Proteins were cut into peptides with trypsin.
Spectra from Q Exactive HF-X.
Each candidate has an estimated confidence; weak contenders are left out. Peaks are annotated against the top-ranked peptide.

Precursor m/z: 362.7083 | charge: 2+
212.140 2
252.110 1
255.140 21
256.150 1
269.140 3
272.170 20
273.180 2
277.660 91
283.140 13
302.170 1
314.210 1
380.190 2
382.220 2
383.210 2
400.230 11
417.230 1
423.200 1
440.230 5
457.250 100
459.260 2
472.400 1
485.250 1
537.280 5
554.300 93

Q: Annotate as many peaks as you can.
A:
- y2, 272.170
- y3, 400.230
- y4, 457.250
- y5, 554.300
- y5 2+, 277.660
- y3-H2O, 382.220
- y3-NH3, 383.210
- y4-NH3, 440.230
- y5-NH3, 537.280
- y5-NH3 2+, 269.140
- internal PGQ, 283.140
- internal PGQP, 380.190

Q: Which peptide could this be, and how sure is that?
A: {"GLPGQPR": "99%"}

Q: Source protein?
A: Mitochondrial amidoxime reducing component 2 (Mtarc2, O88994), residues 13 to 19.

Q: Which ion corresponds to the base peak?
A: The signal at m/z 457.250 corresponds to y4, namely the last 4 residues (GQPR), charge 1+.

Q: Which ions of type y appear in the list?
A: y2, y3, y4 and y5.